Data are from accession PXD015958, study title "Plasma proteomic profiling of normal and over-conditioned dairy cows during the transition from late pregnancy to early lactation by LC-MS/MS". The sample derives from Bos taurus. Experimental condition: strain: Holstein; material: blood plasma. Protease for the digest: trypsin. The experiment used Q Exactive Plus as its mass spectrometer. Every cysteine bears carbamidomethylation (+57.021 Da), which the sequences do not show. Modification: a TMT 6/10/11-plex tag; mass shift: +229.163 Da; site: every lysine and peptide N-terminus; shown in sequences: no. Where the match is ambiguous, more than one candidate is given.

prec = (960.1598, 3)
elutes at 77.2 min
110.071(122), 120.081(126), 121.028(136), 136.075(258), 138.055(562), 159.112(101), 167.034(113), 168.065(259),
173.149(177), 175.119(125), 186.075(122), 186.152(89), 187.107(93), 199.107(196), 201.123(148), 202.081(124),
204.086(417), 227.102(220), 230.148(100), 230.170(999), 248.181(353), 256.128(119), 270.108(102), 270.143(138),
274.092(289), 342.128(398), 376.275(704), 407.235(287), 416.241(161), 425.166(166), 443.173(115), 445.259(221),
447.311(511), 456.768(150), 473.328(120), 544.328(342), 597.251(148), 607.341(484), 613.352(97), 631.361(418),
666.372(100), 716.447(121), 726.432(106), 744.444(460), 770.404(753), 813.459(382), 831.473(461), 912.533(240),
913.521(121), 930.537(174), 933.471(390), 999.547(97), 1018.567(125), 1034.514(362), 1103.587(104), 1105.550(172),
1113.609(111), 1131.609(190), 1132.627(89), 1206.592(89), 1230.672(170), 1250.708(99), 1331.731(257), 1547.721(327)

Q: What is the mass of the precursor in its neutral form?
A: The expression (m/z − 1.00728) × 3 evaluates to 2877.458 Da.

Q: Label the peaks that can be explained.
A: [(376.275, "y1"), (447.311, "y2"), (607.341, "y3"), (770.404, "y4"), (933.471, "y5"), (1034.514, "y6"), (1105.550, "y7"), (1206.592, "y8"), (1547.721, "y11"), (445.259, "b2"), (544.328, "b3"), (631.361, "b4"), (744.444, "b5"), (831.473, "b6"), (930.537, "b7"), (1131.609, "b9"), (1331.731, "b11"), (613.352, "b4-H2O"), (726.432, "b5-H2O"), (813.459, "b6-H2O"), (912.533, "b7-H2O"), (913.521, "b7-NH3"), (1113.609, "b9-H2O"), (716.447, "a5"), (159.112, "VS-CO internal"), (187.107, "VS internal"), (199.107, "TP internal"), (201.123, "SL internal"), (202.081, "SN internal"), (227.102, "PE internal"), (342.128, "PED internal"), (443.173, "TPED internal"), (136.075, "imm. Y"), (230.170, "intact tag")]

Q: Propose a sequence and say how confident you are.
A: SQVSLSVSNVTPEDTATYYCAK (secure, 99%)

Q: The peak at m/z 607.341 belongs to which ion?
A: The signal at m/z 607.341 corresponds to y3, namely the last 3 residues (CAK), charge 1+.

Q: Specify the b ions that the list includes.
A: b2, b3, b4, b5, b6, b7, b9 and b11.

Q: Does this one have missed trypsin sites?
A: None.